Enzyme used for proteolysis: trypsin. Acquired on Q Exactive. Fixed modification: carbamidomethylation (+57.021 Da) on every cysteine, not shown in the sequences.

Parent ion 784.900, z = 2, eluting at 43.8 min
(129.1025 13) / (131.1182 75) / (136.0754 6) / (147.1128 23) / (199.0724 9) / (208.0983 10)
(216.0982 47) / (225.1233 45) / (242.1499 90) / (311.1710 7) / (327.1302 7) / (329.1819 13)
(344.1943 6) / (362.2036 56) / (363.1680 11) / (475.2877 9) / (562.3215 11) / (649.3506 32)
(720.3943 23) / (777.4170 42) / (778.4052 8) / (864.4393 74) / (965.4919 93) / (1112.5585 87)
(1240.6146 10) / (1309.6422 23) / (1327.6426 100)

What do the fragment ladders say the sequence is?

In neutral form, the 2+ precursor at m/z 784.900 has a mass of 1567.785 Da.

The y series is read from the C-terminus and starts from water plus a proton (19.018):
y1 147.1128: +128.0950 = K
y3 362.2036: +215.0908 = possibly N + T, or Q + S (order not shown)
y4 475.2877: +113.0841 = L/I
y5 562.3215: +87.0338 = S
y6 649.3506: +87.0291 = S
y7 720.3943: +71.0437 = A
y8 777.4170: +57.0227 = G
y9 864.4393: +87.0223 = S
y10 965.4919: +101.0526 = T
y11 1112.5585: +147.0666 = F
y12 1240.6146: +128.0561 = Q
y13 1327.6426: +87.0280 = S
Remainder from the last y ion to MH+: 241.15 = possibly L/I + Q (order not shown)

The b ladder begins at 1.007 (a proton) and is read from the N-terminus:
b2 242.1499: +241.1426 = possibly L/I + Q (order not shown)
b3 329.1819: +87.0320 = S

Result: [241.1426 Da]SQFTSGASSL[215.0908 Da]K, incomplete where a mass is shown. L = Leu or Ile.

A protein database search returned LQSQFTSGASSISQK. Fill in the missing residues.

Gap 241.1426 -> LQ (241.143)
Gap 215.0908 -> SQ (215.091)
Total: 1567.784 Da calculated, 1567.785 Da from the precursor.

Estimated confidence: confident, 99%
Identified fragments:
* 147.11 = y1
* 362.20 = y3
* 475.29 = y4
* 562.32 = y5
* 649.35 = y6
* 720.39 = y7
* 777.42 = y8
* 864.44 = y9
* 965.49 = y10
* 1112.56 = y11
* 1240.61 = y12
* 1327.64 = y13
* 242.15 = b2
* 329.18 = b3
* 129.10 = y1-H2O
* 344.19 = y3-H2O
* 1309.64 = y13-H2O
* 225.12 = b2-NH3
* 311.17 = b3-H2O
* 216.10 = internal-QS
* 363.17 = internal-SQF